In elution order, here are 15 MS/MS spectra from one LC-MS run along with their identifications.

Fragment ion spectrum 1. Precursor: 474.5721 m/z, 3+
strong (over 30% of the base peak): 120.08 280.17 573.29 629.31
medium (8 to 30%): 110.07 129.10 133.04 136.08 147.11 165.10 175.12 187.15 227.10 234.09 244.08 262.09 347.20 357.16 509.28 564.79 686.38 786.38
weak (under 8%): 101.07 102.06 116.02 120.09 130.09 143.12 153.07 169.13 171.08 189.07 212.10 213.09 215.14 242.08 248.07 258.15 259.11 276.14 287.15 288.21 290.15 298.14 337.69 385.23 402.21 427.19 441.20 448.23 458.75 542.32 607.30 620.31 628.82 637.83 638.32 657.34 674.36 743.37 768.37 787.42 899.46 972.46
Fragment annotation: 175.12 -> y1; 290.15 -> y2; 280.17 -> y4^2; 674.36 -> y5; 337.69 -> y5^2; 402.21 -> y6^2; 458.75 -> y7^2; 509.28 -> y8^2; 637.83 -> y10^2; 276.14 -> b2; 542.32 -> y4-17; 657.34 -> y5-17; 786.38 -> y6-17; 899.46 -> y7-17; 564.79 -> y9-18^2; 628.82 -> y10-18^2; 629.31 -> y10-17^2; 259.11 -> b2-17; 187.15 -> int. TL-28; 215.14 -> int. TL; 101.07 -> Imm-Q; 102.06 -> Imm-E; 120.08 -> Imm-F; 638.32 -> y10^2+i
Match: FQETLEDIRDR, secure

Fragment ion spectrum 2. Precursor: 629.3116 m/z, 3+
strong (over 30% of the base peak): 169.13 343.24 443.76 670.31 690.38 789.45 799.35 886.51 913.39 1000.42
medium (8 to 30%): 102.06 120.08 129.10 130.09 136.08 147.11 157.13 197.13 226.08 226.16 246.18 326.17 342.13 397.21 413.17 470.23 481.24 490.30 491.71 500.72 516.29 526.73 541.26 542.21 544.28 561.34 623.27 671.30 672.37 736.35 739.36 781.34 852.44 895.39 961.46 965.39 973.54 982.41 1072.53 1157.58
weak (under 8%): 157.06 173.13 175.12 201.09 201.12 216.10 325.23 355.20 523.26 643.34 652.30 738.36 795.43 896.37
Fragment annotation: 147.11 -> y1; 246.18 -> y2; 343.24 -> y3; 490.30 -> y4; 561.34 -> y5; 690.38 -> y6; 789.45 -> y7; 886.51 -> y8; 443.76 -> y8^2; 973.54 -> y9; 226.16 -> b2; 355.20 -> b3; 470.23 -> b4; 541.26 -> b5; 670.31 -> b6; 799.35 -> b7; 913.39 -> b8; 1000.42 -> b9; 500.72 -> b9^2; 129.10 -> y1-18; 130.09 -> y1-17; 325.23 -> y3-18; 672.37 -> y6-18; 523.26 -> b5-18; 652.30 -> b6-18; 781.34 -> b7-18; 895.39 -> b8-18; 896.37 -> b8-17; 982.41 -> b9-18; 491.71 -> b9-18^2; 169.13 -> int. PV-28; 197.13 -> int. PV; 201.09 -> int. AE; 326.17 -> int. PVE; 342.13 -> int. PED; 397.21 -> int. PVEA; 413.17 -> int. PEDA; 542.21 -> int. PEDAE; 544.28 -> int. PVEAF; 102.06 -> Imm-E; 120.08 -> Imm-F
Match: KPEDAEENSPVEAFPVK, secure

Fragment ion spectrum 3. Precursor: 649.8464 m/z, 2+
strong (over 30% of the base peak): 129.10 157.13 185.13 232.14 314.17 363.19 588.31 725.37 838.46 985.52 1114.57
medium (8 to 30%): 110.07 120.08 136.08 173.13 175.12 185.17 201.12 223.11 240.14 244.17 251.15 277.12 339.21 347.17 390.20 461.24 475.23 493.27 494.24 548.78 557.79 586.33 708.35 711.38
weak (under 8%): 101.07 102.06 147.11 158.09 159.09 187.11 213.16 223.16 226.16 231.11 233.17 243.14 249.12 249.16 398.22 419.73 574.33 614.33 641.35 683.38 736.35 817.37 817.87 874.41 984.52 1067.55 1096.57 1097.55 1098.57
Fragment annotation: 175.12 -> y1; 232.14 -> y2; 347.17 -> y3; 475.23 -> y4; 588.31 -> y5; 725.37 -> y6; 363.19 -> y6^2; 838.46 -> y7; 419.73 -> y7^2; 985.52 -> y8; 493.27 -> y8^2; 1114.57 -> y9; 557.79 -> y9^2; 614.33 -> y10^2; 185.13 -> b2; 314.17 -> b3; 461.24 -> b4; 574.33 -> b5; 711.38 -> b6; 1067.55 -> b9; 158.09 -> y1-17; 708.35 -> y6-17; 1096.57 -> y9-18; 1097.55 -> y9-17; 548.78 -> y9-18^2; 157.13 -> a2; 223.16 -> int. LH-28; 243.14 -> int. LE; 249.12 -> int. EF-28; 251.15 -> int. LH; 277.12 -> int. EF; 390.20 -> int. LEF; 398.22 -> int. FLH; 494.24 -> int. HLQD; 101.07 -> Imm-Q; 102.06 -> Imm-E; 110.07 -> Imm-H; 120.08 -> Imm-F
Match: ALEFLHLQDGR, secure

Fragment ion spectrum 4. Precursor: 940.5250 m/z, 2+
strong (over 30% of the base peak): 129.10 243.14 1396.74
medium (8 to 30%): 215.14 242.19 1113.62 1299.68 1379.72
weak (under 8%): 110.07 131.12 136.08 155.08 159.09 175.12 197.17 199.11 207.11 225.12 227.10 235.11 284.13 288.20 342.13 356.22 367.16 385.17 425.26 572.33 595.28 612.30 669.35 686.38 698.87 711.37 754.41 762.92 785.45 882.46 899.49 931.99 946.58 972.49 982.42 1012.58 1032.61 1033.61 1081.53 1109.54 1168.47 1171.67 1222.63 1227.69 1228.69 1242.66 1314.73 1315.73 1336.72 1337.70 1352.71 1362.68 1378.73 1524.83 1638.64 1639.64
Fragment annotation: 175.12 -> y1; 288.20 -> y2; 425.26 -> y3; 572.33 -> y4; 686.38 -> y5; 785.45 -> y6; 899.49 -> y7; 1012.58 -> y8; 1113.62 -> y9; 1242.66 -> y10; 1299.68 -> y11; 1396.74 -> y12; 698.87 -> y12^2; 1524.83 -> y13; 762.92 -> y13^2; 243.14 -> b2; 356.22 -> b3; 669.35 -> y5-17; 882.46 -> y7-17; 1378.73 -> y12-18; 1379.72 -> y12-17; 754.41 -> y13-17^2; 225.12 -> b2-18; 215.14 -> a2; 155.08 -> int. PG; 242.19 -> int. LK; 284.13 -> int. PGE; 385.17 -> int. PGET; 612.30 -> int. PGETLN; 110.07 -> Imm-H
Match: LELKPGETLNVNFHLR, secure

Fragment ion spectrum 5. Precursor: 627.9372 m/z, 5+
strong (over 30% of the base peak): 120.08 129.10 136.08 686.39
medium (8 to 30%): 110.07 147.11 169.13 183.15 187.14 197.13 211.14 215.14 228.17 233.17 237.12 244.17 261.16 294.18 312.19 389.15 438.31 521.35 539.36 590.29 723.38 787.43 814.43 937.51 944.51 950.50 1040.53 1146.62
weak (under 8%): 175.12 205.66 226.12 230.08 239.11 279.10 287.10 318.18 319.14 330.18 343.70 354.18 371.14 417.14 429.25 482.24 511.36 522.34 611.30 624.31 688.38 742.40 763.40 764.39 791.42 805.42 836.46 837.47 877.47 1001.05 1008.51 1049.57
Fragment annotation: 147.11 -> y1; 686.39 -> y6; 343.70 -> y6^2; 787.43 -> y7; 950.50 -> y8; 1049.57 -> y9; 1146.62 -> y10; 814.43 -> y14^2; 944.51 -> y16^2; 1001.05 -> y17^2; 228.17 -> b2; 438.31 -> b4; 539.36 -> b5; 129.10 -> y1-18; 805.42 -> y14-18^2; 211.14 -> b2-17; 521.35 -> b5-18; 511.36 -> a5; 169.13 -> int. VP-28; 187.14 -> int. IT-28; 197.13 -> int. VP; 215.14 -> int. IT; 226.12 -> int. PQ; 230.08 -> int. DN; 233.17 -> int. FL-28; 239.11 -> int. HT; 261.16 -> int. FL; 279.10 -> int. YD; 287.10 -> int. DNG; 294.18 -> int. PIT-18; 312.19 -> int. PIT; 318.18 -> int. GFL; 319.14 -> int. NGF; 354.18 -> int. PQQ; 482.24 -> int. HTDK; 590.29 -> int. PITYD; 110.07 -> Imm-H; 120.08 -> Imm-F; 136.08 -> Imm-Y
Match: KVPITYDNGFLFIHTDKPVYTPQQSVK, probable

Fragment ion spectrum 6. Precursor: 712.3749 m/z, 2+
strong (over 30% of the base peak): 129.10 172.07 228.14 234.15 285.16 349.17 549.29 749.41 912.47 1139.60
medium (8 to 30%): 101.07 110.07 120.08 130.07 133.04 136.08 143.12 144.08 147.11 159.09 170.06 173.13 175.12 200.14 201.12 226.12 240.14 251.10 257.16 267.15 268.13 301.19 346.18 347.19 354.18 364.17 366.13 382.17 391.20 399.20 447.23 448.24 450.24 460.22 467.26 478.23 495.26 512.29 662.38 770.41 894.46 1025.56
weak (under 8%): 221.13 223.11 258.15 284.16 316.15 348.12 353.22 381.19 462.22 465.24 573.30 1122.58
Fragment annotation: 147.11 -> y1; 234.15 -> y2; 349.17 -> y3; 448.24 -> y4; 549.29 -> y5; 662.38 -> y6; 749.41 -> y7; 912.47 -> y8; 1025.56 -> y9; 1139.60 -> y10; 172.07 -> b2; 285.16 -> b3; 399.20 -> b4; 512.29 -> b5; 129.10 -> y1-18; 894.46 -> y8-18; 1122.58 -> y10-17; 267.15 -> b3-18; 268.13 -> b3-17; 381.19 -> b4-18; 382.17 -> b4-17; 495.26 -> b5-17; 144.08 -> a2; 257.16 -> a3; 173.13 -> int. SL-28; 200.14 -> int. IN-28; 201.12 -> int. SL; 223.11 -> int. YS-28; 228.14 -> int. IN; 251.10 -> int. YS; 316.15 -> int. TVD; 391.20 -> int. NIY; 465.24 -> int. YSLT; 478.23 -> int. NIYS; 136.08 -> Imm-Y
Match: NGINIYSLTVDSK, secure

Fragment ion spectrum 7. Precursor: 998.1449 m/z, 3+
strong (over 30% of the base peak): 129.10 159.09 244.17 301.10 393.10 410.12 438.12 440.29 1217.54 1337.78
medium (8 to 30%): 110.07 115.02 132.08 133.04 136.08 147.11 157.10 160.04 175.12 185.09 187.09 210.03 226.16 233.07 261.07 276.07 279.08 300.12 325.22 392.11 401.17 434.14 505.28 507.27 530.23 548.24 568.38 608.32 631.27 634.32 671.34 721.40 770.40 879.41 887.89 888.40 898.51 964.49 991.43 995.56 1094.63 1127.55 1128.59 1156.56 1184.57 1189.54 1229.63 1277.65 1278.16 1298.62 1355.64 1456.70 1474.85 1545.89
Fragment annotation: 175.12 -> y1; 507.27 -> y4; 608.32 -> y5; 721.40 -> y6; 964.49 -> y8; 1127.55 -> y9; 1184.57 -> y10; 1298.62 -> y11; 1355.64 -> y12; 1456.70 -> y13; 434.14 -> b4; 301.10 -> b3-18; 133.04 -> Imm-C(cam); 136.08 -> Imm-Y
Match: ASC(+57.02)DLDKPPPNVELTGNGYNELTGQFR, probable

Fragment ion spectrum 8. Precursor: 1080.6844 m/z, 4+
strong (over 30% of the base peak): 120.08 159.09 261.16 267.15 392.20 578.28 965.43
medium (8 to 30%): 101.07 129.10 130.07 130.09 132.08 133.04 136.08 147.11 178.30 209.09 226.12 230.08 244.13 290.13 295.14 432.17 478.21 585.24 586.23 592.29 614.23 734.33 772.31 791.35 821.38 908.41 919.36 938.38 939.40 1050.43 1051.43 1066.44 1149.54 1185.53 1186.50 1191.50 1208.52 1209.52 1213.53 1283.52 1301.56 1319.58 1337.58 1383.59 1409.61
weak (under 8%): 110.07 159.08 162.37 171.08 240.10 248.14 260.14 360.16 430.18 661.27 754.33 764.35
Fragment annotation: 147.11 -> y1; 261.16 -> y2; 392.20 -> y3; 578.28 -> y4; 764.35 -> y5; 821.38 -> y6; 908.41 -> y7; 965.43 -> y8; 1208.52 -> y10; 1337.58 -> y11; 295.14 -> b2; 734.33 -> b6; 791.35 -> b7; 938.38 -> b8; 1066.44 -> b9; 1213.53 -> b10; 129.10 -> y1-18; 130.09 -> y1-17; 244.13 -> y2-17; 1191.50 -> y10-17; 1283.52 -> b11-17; 1383.59 -> b12-18; 267.15 -> a2; 230.08 -> int. DN; 432.17 -> int. WMN; 101.07 -> Imm-Q; 110.07 -> Imm-H; 120.08 -> Imm-F; 133.04 -> Imm-C(cam); 136.08 -> Imm-Y; 159.09 -> Imm-W; 1209.52 -> y10+i
Match: FFTSHNGM(+15.99)QFSTWDNDNDKYEGNC(+57.02)AEQDGSGWWMNK, probable

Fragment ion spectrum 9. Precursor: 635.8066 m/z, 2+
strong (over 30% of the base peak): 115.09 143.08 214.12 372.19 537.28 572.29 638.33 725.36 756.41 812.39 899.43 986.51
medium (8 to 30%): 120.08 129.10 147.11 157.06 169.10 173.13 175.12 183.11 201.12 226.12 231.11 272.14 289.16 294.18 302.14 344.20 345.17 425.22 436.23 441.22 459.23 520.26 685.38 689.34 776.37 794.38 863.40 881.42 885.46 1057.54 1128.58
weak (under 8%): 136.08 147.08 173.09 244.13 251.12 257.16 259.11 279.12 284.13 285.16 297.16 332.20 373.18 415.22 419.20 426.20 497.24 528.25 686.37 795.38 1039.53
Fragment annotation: 175.12 -> y1; 289.16 -> y2; 436.23 -> y3; 537.28 -> y4; 638.33 -> y5; 725.36 -> y6; 812.39 -> y7; 899.43 -> y8; 259.11 -> b2; 372.19 -> b3; 459.23 -> b4; 272.14 -> y2-17; 419.20 -> y3-17; 794.38 -> y7-18; 881.42 -> y8-18; 441.22 -> b4-18; 528.25 -> b5-18; 231.11 -> a2; 344.20 -> a3; 173.13 -> int. LS-28; 183.11 -> int. LS-18; 201.12 -> int. LS; 120.08 -> Imm-F
Match: (-17.03)-QFLSSSTTFNR, secure
Probable second peptide in the scan: AAAATEAIFMFK [z=2] - 143.08 -> b2; 147.11 -> y1; 214.12 -> b3; 285.16 -> b4; 294.18 -> y2; 425.22 -> y3; 572.29 -> y4; 685.38 -> y5; 756.41 -> y6; 885.46 -> y7; 986.51 -> y8; 1057.54 -> y9; 1128.58 -> y10

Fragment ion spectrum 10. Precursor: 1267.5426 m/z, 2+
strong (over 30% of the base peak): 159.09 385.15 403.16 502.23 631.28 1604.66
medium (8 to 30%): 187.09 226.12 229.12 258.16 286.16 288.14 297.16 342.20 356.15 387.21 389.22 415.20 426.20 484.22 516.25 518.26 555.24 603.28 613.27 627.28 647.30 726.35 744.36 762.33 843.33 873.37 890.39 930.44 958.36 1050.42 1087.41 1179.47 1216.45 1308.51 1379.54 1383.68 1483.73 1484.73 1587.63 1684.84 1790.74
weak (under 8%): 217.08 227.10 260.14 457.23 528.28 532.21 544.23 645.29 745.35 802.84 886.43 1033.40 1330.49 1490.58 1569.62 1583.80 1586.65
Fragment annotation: 389.22 -> y3; 518.26 -> y4; 647.30 -> y5; 762.33 -> y6; 890.39 -> y7; 1050.42 -> y8; 1179.47 -> y9; 1308.51 -> y10; 1379.54 -> y11; 1604.66 -> y13; 802.84 -> y13^2; 1790.74 -> y14; 217.08 -> b2; 403.16 -> b3; 502.23 -> b4; 631.28 -> b5; 744.36 -> b6; 930.44 -> b7; 873.37 -> y7-17; 1033.40 -> y8-17; 1490.58 -> y12-17; 1586.65 -> y13-18; 1587.63 -> y13-17; 385.15 -> b3-18; 484.22 -> b4-18; 613.27 -> b5-18; 726.35 -> b6-18; 603.28 -> a5; 226.12 -> int. PQ; 229.12 -> int. VE; 258.16 -> int. WV-28; 260.14 -> int. TW-28; 286.16 -> int. WV; 288.14 -> int. TW; 297.16 -> int. PQA; 342.20 -> int. VEL; 387.21 -> int. TWV; 415.20 -> int. WVE; 426.20 -> int. PQAE; 516.25 -> int. TWVE; 528.28 -> int. WVEL; 555.24 -> int. PQAEE; 159.09 -> Imm-W
Match: DTWVELWPQAEEC(+57.02)QDEENQK, secure

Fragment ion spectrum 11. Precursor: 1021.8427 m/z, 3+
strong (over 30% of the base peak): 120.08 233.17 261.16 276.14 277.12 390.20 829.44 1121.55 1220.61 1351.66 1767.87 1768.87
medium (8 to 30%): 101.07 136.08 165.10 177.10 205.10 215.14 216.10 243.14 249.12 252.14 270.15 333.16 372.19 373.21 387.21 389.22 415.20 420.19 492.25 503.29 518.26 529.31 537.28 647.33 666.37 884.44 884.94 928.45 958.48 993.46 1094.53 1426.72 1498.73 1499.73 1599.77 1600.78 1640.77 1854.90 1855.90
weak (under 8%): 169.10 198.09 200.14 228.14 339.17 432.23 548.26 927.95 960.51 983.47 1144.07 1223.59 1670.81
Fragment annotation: 373.21 -> y3; 529.31 -> y4; 666.37 -> y5; 829.44 -> y6; 958.48 -> y7; 1121.55 -> y8; 1220.61 -> y9; 1351.66 -> y10; 1498.73 -> y11; 1599.77 -> y12; 1670.81 -> y13; 1767.87 -> y14; 884.44 -> y14^2; 1854.90 -> y15; 927.95 -> y15^2; 261.16 -> b2; 390.20 -> b3; 503.29 -> b4; 983.47 -> y16-17^2; 372.19 -> b3-18; 233.17 -> a2; 169.10 -> int. PA; 177.10 -> int. GF-28; 198.09 -> int. QS-18; 200.14 -> int. QV-28; 205.10 -> int. GF; 215.14 -> int. EL-28; 216.10 -> int. QS; 228.14 -> int. QV; 243.14 -> int. EL; 249.12 -> int. TF; 252.14 -> int. PAT-18; 270.15 -> int. PAT; 276.14 -> int. FQ; 277.12 -> int. FE; 333.16 -> int. GFQ; 389.22 -> int. LFQ; 420.19 -> int. GFQS; 432.23 -> int. FQVG; 518.26 -> int. ELFQ; 537.28 -> int. FELF; 548.26 -> int. PATFM; 647.33 -> int. PATFMV; 101.07 -> Imm-Q; 120.08 -> Imm-F; 136.08 -> Imm-Y; 884.94 -> y14^2+i; 928.45 -> y15^2+i; 1499.73 -> y11+i; 1600.78 -> y12+i; 1768.87 -> y14+i; 1855.90 -> y15+i
Match: IFELFQVGFQSPATFMVYEYHRPEK, secure

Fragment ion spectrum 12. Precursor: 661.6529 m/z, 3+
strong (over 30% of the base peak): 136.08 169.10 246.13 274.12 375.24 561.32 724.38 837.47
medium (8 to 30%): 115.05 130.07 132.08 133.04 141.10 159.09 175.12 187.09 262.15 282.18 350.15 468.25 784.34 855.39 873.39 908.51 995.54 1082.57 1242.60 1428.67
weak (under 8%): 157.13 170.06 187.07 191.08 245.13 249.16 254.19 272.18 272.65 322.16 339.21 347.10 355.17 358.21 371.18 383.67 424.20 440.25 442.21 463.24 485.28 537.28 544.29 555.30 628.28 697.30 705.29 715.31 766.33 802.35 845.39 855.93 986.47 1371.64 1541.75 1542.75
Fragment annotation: 175.12 -> y1; 262.15 -> y2; 375.24 -> y3; 561.32 -> y4; 724.38 -> y5; 837.47 -> y6; 908.51 -> y7; 995.54 -> y8; 1082.57 -> y9; 1242.60 -> y10; 1371.64 -> y11; 1428.67 -> y12; 1541.75 -> y13; 274.12 -> b2; 371.18 -> b3; 442.21 -> b4; 555.30 -> b5; 245.13 -> y2-17; 358.21 -> y3-17; 544.29 -> y4-17; 272.65 -> y4-17^2; 424.20 -> b4-18; 246.13 -> a2; 141.10 -> int. PA-28; 169.10 -> int. PA; 187.07 -> int. GE; 282.18 -> int. PAI; 322.16 -> int. YW-28; 339.21 -> int. PAIG; 347.10 -> int. GEC(+57.02); 350.15 -> int. YW; 463.24 -> int. LYW; 468.25 -> int. PAIGE; 628.28 -> int. PAIGEC(+57.02); 133.04 -> Imm-C(cam); 136.08 -> Imm-Y; 159.09 -> Imm-W; 1542.75 -> y13+i
Match: SWPAIGEC(+57.02)SSALYWLSR, secure

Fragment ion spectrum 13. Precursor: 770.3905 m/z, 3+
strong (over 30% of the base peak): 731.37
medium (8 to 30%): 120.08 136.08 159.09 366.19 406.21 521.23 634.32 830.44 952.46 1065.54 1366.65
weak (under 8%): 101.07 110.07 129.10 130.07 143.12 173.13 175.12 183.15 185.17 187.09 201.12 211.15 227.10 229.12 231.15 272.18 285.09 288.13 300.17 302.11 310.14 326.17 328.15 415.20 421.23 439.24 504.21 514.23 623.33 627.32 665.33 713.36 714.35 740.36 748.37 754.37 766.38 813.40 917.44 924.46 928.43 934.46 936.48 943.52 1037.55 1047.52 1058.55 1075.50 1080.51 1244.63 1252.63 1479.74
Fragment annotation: 175.12 -> y1; 406.21 -> y4; 521.23 -> y5; 634.32 -> y6; 731.37 -> y7; 366.19 -> y7^2; 830.44 -> y8; 943.52 -> y9; 1058.55 -> y10; 1244.63 -> y11; 439.24 -> b3; 665.33 -> b5; 766.38 -> b6; 952.46 -> b7; 1065.54 -> b8; 1366.65 -> b10; 1479.74 -> b11; 504.21 -> y5-17; 713.36 -> y7-18; 714.35 -> y7-17; 421.23 -> b3-18; 748.37 -> b6-18; 934.46 -> b7-18; 924.46 -> a7; 1037.55 -> a8; 183.15 -> int. PL-28; 201.12 -> int. DL-28; 211.15 -> int. PL; 227.10 -> int. PE; 229.12 -> int. DL; 272.18 -> int. WI-28; 288.13 -> int. TW; 300.17 -> int. WI; 302.11 -> int. WD; 310.14 -> int. PET-18; 326.17 -> int. PLD; 328.15 -> int. PET; 415.20 -> int. IWD; 514.23 -> int. PETW; 627.32 -> int. PETWI; 813.40 -> int. PETWIW; 120.08 -> Imm-F; 136.08 -> Imm-Y; 159.09 -> Imm-W
Match: KYFPETWIWDLVPLDSSGR, secure

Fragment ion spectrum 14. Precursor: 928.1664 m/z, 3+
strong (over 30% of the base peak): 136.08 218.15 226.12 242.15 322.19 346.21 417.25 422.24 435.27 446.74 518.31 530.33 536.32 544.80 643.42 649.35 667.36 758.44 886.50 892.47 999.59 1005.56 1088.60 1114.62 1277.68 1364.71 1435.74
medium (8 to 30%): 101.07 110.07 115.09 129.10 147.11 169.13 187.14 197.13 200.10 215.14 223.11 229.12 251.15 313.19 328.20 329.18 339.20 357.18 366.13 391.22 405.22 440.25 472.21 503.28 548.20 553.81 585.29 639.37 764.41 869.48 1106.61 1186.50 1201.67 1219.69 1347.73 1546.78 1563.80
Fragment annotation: 147.11 -> y1; 218.15 -> y2; 346.21 -> y3; 417.25 -> y4; 530.33 -> y5; 643.42 -> y6; 758.44 -> y7; 886.50 -> y8; 999.59 -> y9; 1114.62 -> y10; 1277.68 -> y11; 1364.71 -> y12; 1435.74 -> y13; 1563.80 -> y14; 322.19 -> b3; 435.27 -> b4; 536.32 -> b5; 667.36 -> b6; 764.41 -> b7; 892.47 -> b8; 446.74 -> b8^2; 1005.56 -> b9; 503.28 -> b9^2; 1106.61 -> b10; 553.81 -> b10^2; 1219.69 -> b11; 129.10 -> y1-18; 328.20 -> y3-18; 329.18 -> y3-17; 869.48 -> y8-17; 1546.78 -> y14-17; 518.31 -> b5-18; 649.35 -> b6-18; 1088.60 -> b10-18; 544.80 -> b10-18^2; 1201.67 -> b11-18; 639.37 -> a6; 187.14 -> int. LT-28; 197.13 -> int. LT-18; 200.10 -> int. QA; 215.14 -> int. LT; 226.12 -> int. PQ; 229.12 -> int. DL; 242.15 -> int. QL; 251.15 -> int. IH; 313.19 -> int. LQA; 339.20 -> int. PQL; 357.18 -> int. DLQ; 366.13 -> int. SYD; 440.25 -> int. PQLT; 472.21 -> int. DLQD; 101.07 -> Imm-Q; 110.07 -> Imm-H; 136.08 -> Imm-Y
Match: AIHLTMPQLTLQASYDLQDLLAQAK, secure

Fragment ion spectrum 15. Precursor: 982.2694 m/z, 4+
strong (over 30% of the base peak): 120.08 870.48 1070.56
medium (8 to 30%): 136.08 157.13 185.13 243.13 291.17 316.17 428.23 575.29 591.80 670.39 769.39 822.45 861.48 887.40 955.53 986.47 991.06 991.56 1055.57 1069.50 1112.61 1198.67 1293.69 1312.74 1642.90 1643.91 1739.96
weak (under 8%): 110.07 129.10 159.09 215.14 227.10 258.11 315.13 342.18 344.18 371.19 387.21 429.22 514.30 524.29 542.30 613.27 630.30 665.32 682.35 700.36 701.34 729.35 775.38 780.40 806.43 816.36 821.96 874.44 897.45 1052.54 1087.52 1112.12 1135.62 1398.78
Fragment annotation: 291.17 -> y3; 428.23 -> y4; 575.29 -> y5; 775.38 -> y7; 874.44 -> y8; 1070.56 -> y10; 1198.67 -> y11; 1398.78 -> y13; 1642.90 -> y15; 821.96 -> y15^2; 1739.96 -> y16; 870.48 -> y16^2; 955.53 -> y18^2; 991.06 -> y19^2; 1055.57 -> y20^2; 1112.12 -> y21^2; 185.13 -> b2; 316.17 -> b3; 387.21 -> b4; 630.30 -> b6; 701.34 -> b7; 816.36 -> b8; 887.40 -> b9; 986.47 -> b10; 1087.52 -> b11; 129.10 -> y1-18; 429.22 -> y8-17^2; 1052.54 -> y10-18; 861.48 -> y16-18^2; 613.27 -> b6-17; 1069.50 -> b11-18; 157.13 -> a2; 215.14 -> int. TL; 243.13 -> int. LE; 258.11 -> int. ADA; 315.13 -> int. ANE; 342.18 -> int. PPF; 344.18 -> int. TLE; 371.19 -> int. LEAG; 542.30 -> int. PPFSL; 670.39 -> int. PPFSLK; 110.07 -> Imm-H; 120.08 -> Imm-F; 822.45 -> y15^2+i; 991.56 -> y19^2+i; 1112.61 -> y21^2+i; 1643.91 -> y15+i
Match: AIMANEADAVTLEAGFVLEAGLPPFSLKPVVAEFHGSK, secure

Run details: The sample material stems from Zalophus californianus. Re-analysis of undepleted plasma from California sea lions with or without chronic domoic acid toxicosis, to find candidate protein markers of the disease. 31 plasma samples (14 with toxicosis, 17 without) were analysed in randomized order by label-free shotgun proteomics, with a pooled sample as technical replicate. Plasma diluted, reduced (DTT), alkylated (chloroacetamide), LysC/trypsin digested, C18 spin-column cleanup; nanoLC C18 65 min gradient on Orbitrap Fusion Lumos, positive mode, data-dependent HCD, high-resolution MS1 and MS2, label-free MS1 quantification. Sample details: material: plasma, undepleted. Enzyme: trypsin. Instrument: Orbitrap Fusion Lumos.